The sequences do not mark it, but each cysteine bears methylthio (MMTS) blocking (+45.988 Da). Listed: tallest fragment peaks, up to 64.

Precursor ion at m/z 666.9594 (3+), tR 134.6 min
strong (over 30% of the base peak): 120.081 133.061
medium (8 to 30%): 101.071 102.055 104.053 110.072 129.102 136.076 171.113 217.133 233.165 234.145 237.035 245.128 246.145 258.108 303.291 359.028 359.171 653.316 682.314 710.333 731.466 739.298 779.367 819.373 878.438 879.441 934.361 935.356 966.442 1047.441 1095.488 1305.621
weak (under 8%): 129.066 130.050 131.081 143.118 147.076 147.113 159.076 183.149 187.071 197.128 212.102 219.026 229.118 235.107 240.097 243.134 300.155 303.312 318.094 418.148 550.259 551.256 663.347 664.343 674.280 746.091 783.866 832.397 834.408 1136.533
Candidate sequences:
1. CSVPFNPIEFHYENTR (high)
Calculated monoisotopic mass: 1997.8764 Da
Precursor mass error: -10.0 ppm
Bond coverage: 9 of 15
Source protein: Nuclear RNA export factor 1 (Nxf1, Q99JX7)
Observed mass: 1997.856 Da
Peak labels: 682.314 [y5], 819.373 [y6], 966.442 [y7], 1095.488 [y8], 1305.621 [y10], 653.316 [y10++], 710.333 [y11++], 783.866 [y12++], 832.397 [y13++], 237.035 [b2], 219.026 [b2-H2O], 318.094 [b3-H2O], 359.171 [PFN internal], 102.055 [imm E], 110.072 [imm H], 120.081 [imm F], 136.076 [imm Y]

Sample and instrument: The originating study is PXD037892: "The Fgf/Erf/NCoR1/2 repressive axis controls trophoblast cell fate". This sample is of Mus musculus origin. Sample details: strain: TSGFP trophoblast stem cell line; material: trophoblast stem cells; genotype: Tbl1x-3xFlag overexpression; treatment: PD0325901; dose: 3 µM; extract: anti-FLAG co-immunoprecipitation of nuclear extract, on-bead digest; method: Q Exactive HF. Proteolytic enzyme: trypsin. Precursor fragmentation: HCD.